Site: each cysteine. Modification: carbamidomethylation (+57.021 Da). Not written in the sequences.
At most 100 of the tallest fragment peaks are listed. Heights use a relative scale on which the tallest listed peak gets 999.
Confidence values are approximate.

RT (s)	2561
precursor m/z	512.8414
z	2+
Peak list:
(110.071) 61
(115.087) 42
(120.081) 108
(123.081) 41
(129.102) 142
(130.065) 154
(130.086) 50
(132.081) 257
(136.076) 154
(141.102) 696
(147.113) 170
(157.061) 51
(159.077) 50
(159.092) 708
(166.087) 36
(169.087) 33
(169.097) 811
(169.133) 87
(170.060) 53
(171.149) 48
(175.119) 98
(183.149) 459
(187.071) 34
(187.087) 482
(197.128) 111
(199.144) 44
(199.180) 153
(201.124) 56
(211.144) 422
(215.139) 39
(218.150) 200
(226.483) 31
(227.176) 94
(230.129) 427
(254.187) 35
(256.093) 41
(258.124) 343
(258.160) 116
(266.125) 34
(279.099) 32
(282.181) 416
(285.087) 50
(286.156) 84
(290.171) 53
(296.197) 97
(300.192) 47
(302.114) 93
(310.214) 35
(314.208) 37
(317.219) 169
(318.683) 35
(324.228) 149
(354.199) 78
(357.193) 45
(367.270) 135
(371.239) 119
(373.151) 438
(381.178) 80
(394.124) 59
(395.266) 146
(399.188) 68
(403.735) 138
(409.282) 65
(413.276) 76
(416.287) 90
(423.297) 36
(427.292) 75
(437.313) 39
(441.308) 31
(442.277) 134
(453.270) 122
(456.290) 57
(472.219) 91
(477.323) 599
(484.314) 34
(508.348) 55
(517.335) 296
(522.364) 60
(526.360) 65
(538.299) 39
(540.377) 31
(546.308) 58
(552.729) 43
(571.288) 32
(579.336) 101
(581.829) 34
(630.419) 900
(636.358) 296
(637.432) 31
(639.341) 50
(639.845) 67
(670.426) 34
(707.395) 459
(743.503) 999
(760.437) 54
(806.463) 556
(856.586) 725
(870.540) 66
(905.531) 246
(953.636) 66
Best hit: APLIITVVAK, 99%
Elemental formula: C49H89N11O12
Calculated monoisotopic mass: 1023.6692 Da
Mass error: -0.9 ppm
Intensity explained: 45%
Bond coverage: 9 of 9
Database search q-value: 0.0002
Order not fixed by the main ion series: none
Assignments: y1-H2O at 129.102, y1-NH3 at 130.086, a2 at 141.102, y1 at 147.113, b2 at 169.097, y2-NH3 at 201.124, y2 at 218.150, a3 at 254.187, b3 at 282.181, int. ITV-H2O at 296.197, y3-NH3 at 300.192, int. ITV at 314.208, y3 at 317.219, int. PLI at 324.228, a4 at 367.270, b4 at 395.266, int. ITVV at 413.276, y4 at 416.287, int. IITV at 427.292, int. PLII at 437.313, int. LIIT at 441.308, y9^2 at 477.323, b5 at 508.348, y5 at 517.335, y6 at 630.419, int. PLIITV at 637.432, y7 at 743.503, y8 at 856.586, y9 at 953.636

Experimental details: Digestion of the proteins employed trypsin. Spectra from Orbitrap Exploris 480, fragmentation method HCD.